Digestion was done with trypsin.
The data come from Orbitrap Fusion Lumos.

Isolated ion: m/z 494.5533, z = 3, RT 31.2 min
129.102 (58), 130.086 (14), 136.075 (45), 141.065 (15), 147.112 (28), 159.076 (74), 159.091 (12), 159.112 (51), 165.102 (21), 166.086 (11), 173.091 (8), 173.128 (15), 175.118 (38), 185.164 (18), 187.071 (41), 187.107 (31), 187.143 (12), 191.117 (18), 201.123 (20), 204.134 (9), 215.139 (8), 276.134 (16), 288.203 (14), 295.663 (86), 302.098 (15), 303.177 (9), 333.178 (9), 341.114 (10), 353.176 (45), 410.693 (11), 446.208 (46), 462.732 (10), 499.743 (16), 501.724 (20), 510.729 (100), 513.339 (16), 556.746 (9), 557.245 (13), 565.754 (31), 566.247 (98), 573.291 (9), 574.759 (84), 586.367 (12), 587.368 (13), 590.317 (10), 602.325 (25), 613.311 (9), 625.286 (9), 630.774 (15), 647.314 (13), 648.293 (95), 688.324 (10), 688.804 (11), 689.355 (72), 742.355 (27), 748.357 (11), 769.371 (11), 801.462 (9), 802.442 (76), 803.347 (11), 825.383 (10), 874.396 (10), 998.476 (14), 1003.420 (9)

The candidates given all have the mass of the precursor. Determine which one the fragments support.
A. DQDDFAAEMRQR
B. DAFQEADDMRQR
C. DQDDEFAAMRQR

Answer: B, DAFQEADDMRQR.

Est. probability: 99%
Matched peaks: y1+ (175.118); y2+ (303.177); y4+ (590.317); y4++ (295.663); y5++ (353.176); y6++ (410.693); y7++ (446.208); y8++ (510.729); y9++ (574.759); y10++ (648.293); b2+ (187.071); y4-NH3+ (573.291); y5-NH3+ (688.324); y6-NH3+ (803.347); y8-NH3+ (1003.420); y8-H2O++ (501.724); y9-H2O++ (565.754); y9-NH3++ (566.247); a2+ (159.076); internal FQ (276.134); internal ADD (302.098)